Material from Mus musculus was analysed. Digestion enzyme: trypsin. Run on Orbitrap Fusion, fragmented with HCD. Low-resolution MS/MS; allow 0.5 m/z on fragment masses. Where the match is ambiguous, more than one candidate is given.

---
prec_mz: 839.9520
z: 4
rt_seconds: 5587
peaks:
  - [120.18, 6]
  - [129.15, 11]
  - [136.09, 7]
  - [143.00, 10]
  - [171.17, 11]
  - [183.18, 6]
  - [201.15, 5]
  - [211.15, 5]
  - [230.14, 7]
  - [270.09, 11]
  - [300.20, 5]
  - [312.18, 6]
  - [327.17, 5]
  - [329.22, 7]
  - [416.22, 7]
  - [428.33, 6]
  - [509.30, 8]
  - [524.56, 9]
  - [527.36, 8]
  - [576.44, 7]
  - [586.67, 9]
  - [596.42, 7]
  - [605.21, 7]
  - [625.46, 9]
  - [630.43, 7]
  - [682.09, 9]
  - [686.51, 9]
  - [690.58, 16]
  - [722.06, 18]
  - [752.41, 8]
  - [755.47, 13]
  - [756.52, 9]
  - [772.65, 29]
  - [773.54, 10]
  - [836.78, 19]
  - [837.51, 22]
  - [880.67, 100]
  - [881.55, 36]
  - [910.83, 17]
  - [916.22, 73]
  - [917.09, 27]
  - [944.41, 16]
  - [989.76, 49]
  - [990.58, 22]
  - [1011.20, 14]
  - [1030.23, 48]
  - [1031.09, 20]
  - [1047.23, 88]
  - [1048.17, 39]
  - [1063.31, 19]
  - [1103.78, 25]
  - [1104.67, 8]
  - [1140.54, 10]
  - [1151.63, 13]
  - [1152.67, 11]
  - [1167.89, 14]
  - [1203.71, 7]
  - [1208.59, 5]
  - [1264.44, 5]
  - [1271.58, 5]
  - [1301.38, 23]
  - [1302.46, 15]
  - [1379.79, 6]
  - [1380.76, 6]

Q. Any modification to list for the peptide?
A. Nope.

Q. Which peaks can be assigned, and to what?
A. 329.22 y3 +GPR | 416.22 y4 +S | 630.43 y6 +TL | 686.51 y13(2+) | 722.06 y14(2+) +A | 772.65 y15(2+) +T | 880.67 y17(2+) +SE | 916.22 y18(2+) +A | 989.76 y19(2+) +F | 1047.23 y20(2+) +D | 1103.78 y21(2+) +L | 1167.89 y23(2+) +GA | 1301.38 y26(2+) +PVA | 910.83 y27(3+) +K | 944.41 y28(3+) +T | 1011.20 y30(3+) +TV | 1030.23 y31(3+) +G | 171.17 b2 +GL | 270.09 b3 +V | 327.17 b4 +G | 428.33 b5 +T | 527.36 b6 +V | 1151.63 b13 | 576.44 b13(2+) | 1379.79 b15 +LD | 690.58 b15(2+) | 312.18 y3-NH3 | 509.30 b6-H2O | 143.00 a2 | 120.18 imm(F) | 1152.67 b13 13C | 1380.76 b15 13C

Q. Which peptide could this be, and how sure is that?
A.
1. GLVGTVTKPVAGALDFASETAQAVRDTATLSGPR: 0.99

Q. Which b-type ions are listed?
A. b2, b3, b4, b5, b6, b13 and b15.

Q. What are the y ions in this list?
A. y3, y4, y6, y13, y14, y15, y17, y18, y19, y20, y21, y23, y26, y27, y28, y30 and y31.